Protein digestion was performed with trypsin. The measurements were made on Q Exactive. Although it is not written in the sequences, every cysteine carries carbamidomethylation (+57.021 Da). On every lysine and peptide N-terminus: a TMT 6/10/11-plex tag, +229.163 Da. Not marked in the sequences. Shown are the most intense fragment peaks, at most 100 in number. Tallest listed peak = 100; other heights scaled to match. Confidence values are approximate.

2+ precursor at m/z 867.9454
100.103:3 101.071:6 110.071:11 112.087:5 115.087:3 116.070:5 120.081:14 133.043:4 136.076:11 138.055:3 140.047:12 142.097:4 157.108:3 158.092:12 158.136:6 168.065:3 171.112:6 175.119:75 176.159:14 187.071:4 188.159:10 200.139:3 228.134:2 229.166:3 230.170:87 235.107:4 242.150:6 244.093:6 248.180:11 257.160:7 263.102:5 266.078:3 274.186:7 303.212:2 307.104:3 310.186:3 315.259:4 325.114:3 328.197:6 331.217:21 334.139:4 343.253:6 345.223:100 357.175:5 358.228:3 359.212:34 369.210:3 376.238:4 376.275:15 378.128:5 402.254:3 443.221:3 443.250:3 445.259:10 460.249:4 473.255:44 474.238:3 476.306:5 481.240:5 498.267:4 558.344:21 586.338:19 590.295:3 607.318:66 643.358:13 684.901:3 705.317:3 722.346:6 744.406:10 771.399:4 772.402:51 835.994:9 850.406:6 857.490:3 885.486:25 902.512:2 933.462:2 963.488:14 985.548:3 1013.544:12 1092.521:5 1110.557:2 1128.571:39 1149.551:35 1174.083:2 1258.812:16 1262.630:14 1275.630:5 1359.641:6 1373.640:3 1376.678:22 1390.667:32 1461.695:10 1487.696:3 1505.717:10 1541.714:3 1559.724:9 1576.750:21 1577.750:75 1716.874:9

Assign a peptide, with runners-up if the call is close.
ENIGELQDFDAVR (0.99)

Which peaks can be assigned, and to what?
m/z 175.119: y1 +R
m/z 274.186: y2 +V
m/z 345.223: y3 +A
m/z 460.249: y4 +D
m/z 607.318: y5 +F
m/z 722.346: y6 +D
m/z 850.406: y7 +Q
m/z 963.488: y8 +L
m/z 1092.521: y9 +E
m/z 1149.551: y10 +G
m/z 1262.630: y11 +I
m/z 1376.678: y12 +N
m/z 359.212: b1 +E
m/z 473.255: b2 +N
m/z 586.338: b3 +I
m/z 643.358: b4 +G
m/z 772.402: b5 +E
m/z 885.486: b6 +L
m/z 1013.544: b7 +Q
m/z 1128.571: b8 +D
m/z 1275.630: b9 +F
m/z 1390.667: b10 +D
m/z 1461.695: b11 +A
m/z 157.108: y1-H2O
m/z 158.092: y1-NH3
m/z 257.160: y2-NH3
m/z 328.197: y3-NH3
m/z 443.221: y4-NH3
m/z 590.295: y5-NH3
m/z 705.317: y6-NH3
m/z 1359.641: y12-NH3
m/z 1110.557: b8-H2O
m/z 1373.640: b10-NH3
m/z 331.217: a1
m/z 445.259: a2
m/z 558.344: a3
m/z 744.406: a5
m/z 857.490: a6
m/z 985.548: a7
m/z 171.112: internal IG
m/z 187.071: internal GE
m/z 200.139: internal NI-CO
m/z 228.134: internal NI
m/z 235.107: internal DF-CO
m/z 242.150: internal LQ
m/z 244.093: internal QD
m/z 263.102: internal DF
m/z 334.139: internal FDA
m/z 357.175: internal LQD
m/z 378.128: internal DFD
m/z 101.071: immonium Q
m/z 112.087: immonium R-NH3
m/z 120.081: immonium F
m/z 230.170: tag ion